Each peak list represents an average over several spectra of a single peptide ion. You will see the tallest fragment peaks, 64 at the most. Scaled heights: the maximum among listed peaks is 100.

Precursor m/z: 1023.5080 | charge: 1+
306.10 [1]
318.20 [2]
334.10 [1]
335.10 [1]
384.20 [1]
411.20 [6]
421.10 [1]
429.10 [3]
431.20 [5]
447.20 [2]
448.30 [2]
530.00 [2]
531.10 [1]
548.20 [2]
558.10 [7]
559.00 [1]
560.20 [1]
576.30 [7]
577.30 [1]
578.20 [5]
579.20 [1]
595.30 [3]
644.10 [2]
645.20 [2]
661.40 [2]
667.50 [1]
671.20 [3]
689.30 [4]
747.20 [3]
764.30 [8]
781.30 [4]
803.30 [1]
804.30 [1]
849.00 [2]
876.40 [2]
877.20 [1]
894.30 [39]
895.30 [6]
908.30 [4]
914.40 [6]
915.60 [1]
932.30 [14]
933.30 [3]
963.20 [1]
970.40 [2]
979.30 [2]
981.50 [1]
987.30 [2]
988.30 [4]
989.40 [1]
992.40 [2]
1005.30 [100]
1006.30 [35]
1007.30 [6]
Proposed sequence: EIWFLC(+57.02)R
Confidence in the match: firm
Other possibilities: -
PTMs: carbamidomethylation on C6
Share of listed intensity explained: 49%
Cleavages seen: 2 of 6
Source protein: 1,4-dihydroxy-2-naphthoyl-CoA synthase (menB, P0ABU0)
Explained peaks:
306.10 [1] ?
318.20 [2] ?
334.10 [1] ?
335.10 [1] ?
384.20 [1] ?
411.20 [6] ?
421.10 [1] ?
429.10 [3] ?
431.20 [5] ?
447.20 [2] ?
448.30 [2] ?
530.00 [2] ?
531.10 [1] ?
548.20 [2] ?
558.10 [7] ?
559.00 [1] ?
560.20 [1] ?
576.30 [7] ?
577.30 [1] ?
578.20 [5] ?
579.20 [1] ?
595.30 [3] ?
644.10 [2] ?
645.20 [2] ?
661.40 [2] ?
667.50 [1] ?
671.20 [3] ?
689.30 [4] ?
747.20 [3] ?
764.30 [8] y5-NH3
781.30 [4] y5
803.30 [1] ?
804.30 [1] ?
849.00 [2] ?
876.40 [2] ?
877.20 [1] ?
894.30 [39] y6
895.30 [6] y6 iso1
908.30 [4] ?
914.40 [6] ?
915.60 [1] ?
932.30 [14] ?
933.30 [3] ?
963.20 [1] ?
970.40 [2] ?
979.30 [2] ?
981.50 [1] ?
987.30 [2] ?
988.30 [4] ?
989.40 [1] ?
992.40 [2] ?
1005.30 [100] parent-H2O
1006.30 [35] ?
1007.30 [6] ?

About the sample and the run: The sample is from Escherichia coli. Fragmentation = CID. Fragment masses are of low resolution, good to about 0.5 m/z.